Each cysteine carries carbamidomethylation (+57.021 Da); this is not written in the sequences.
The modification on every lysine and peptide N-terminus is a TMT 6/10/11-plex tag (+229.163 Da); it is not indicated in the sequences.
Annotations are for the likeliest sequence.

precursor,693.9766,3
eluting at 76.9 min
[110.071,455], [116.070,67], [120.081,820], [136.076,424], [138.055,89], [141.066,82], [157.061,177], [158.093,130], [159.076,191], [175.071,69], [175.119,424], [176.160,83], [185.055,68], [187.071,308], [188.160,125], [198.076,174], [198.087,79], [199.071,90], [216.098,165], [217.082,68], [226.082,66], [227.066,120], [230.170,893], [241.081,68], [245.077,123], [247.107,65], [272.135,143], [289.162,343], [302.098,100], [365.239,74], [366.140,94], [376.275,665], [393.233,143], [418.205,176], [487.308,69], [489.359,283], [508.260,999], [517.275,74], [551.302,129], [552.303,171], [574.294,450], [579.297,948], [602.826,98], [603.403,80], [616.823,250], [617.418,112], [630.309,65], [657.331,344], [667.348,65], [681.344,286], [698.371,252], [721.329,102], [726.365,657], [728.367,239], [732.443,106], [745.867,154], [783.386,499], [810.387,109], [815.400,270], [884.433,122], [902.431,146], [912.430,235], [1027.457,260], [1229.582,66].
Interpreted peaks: {"175.12": "y1", "289.16": "y2", "418.21": "y3", "517.28": "y4", "574.29": "y5", "721.33": "y6", "393.23": "b1", "508.26": "b2", "579.30": "b3", "726.37": "b4", "783.39": "b5", "912.43": "b6", "1027.46": "b7", "158.09": "y1-NH3", "272.14": "y2-NH3", "657.33": "y6-CH4SO", "728.37": "y7-CH4SO", "815.40": "y8-CH4SO", "902.43": "y9-CH4SO", "365.24": "a1", "551.30": "a3", "698.37": "a4", "884.43": "a6", "141.07": "int(SA-H2O)", "157.06": "int(SS-H2O)", "159.08": "int(SA)", "175.07": "int(SS)", "187.07": "int(DA)", "217.08": "int(ED-CO)", "227.07": "int(ED-H2O)", "245.08": "int(ED)", "302.10": "int(GED)", "120.08": "Imm-F", "136.08": "Imm-Y", "230.17": "tag ion"}
Peptide call: YDAFGEDSSSAM[Oxidation]GVENR (prob. 99%)
PTMs: oxidation on M12
Precursor error: +1.2 ppm
Bond coverage: 13 of 16
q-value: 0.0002
Protein match: Nucleolar protein 58 (NOP58, Q9Y2X3)
Species: Homo sapiens
Precursor neutral mass: 2078.908 Da

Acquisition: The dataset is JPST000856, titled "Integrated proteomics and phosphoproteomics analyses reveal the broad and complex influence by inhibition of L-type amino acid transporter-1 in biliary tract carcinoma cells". Taxon: Homo sapiens. enzyme=trypsin. Mass spectrometer: Q Exactive.